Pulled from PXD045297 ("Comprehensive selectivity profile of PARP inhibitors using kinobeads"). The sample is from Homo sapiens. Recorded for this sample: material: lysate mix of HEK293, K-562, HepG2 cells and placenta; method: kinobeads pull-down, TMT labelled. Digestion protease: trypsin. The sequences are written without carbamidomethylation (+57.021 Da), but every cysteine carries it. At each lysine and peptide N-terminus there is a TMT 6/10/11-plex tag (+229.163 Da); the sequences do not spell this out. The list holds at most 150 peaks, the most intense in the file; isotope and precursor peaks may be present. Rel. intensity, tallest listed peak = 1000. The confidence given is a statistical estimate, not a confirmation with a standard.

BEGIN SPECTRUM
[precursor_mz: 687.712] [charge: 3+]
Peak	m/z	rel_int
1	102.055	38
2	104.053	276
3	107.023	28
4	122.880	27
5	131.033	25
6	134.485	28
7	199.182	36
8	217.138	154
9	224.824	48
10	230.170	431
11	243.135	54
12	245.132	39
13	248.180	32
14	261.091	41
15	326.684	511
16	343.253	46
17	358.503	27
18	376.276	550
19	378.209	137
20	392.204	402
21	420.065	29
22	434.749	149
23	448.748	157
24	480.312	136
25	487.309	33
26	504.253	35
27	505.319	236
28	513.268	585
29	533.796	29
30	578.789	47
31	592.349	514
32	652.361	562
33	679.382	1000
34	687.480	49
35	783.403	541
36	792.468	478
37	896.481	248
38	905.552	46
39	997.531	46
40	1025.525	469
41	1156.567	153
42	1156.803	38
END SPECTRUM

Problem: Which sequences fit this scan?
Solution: LHGDMLEMILSSEK (confident, 99%)

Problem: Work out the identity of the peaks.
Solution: 376.276 y1 | 505.319 y2 | 592.349 y3 | 679.382 y4 | 792.468 y5 | 905.552 y6 | 343.253 b1 | 480.312 b2 | 652.361 b4 | 326.684 b4^2 | 783.403 b5 | 392.204 b5^2 | 896.481 b6 | 448.748 b6^2 | 1025.525 b7 | 513.268 b7^2 | 1156.567 b8 | 578.789 b8^2 | 487.309 y2-18 | 997.531 a7 | 217.138 int ML-28 | 243.135 int LE | 245.132 int ML | 261.091 int EM | 102.055 immonium E | 104.053 immonium M | 230.170 whole tag

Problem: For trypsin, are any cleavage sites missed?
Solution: Count: 0.

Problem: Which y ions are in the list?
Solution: y1, y2, y3, y4, y5 and y6.

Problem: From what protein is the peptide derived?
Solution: Serine/threonine-protein kinase D1 (PRKD1, Q15139), residues 662 to 675; it is shared, with other genes numbering 2.

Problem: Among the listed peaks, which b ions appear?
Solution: b1, b2, b4, b5, b6, b7 and b8.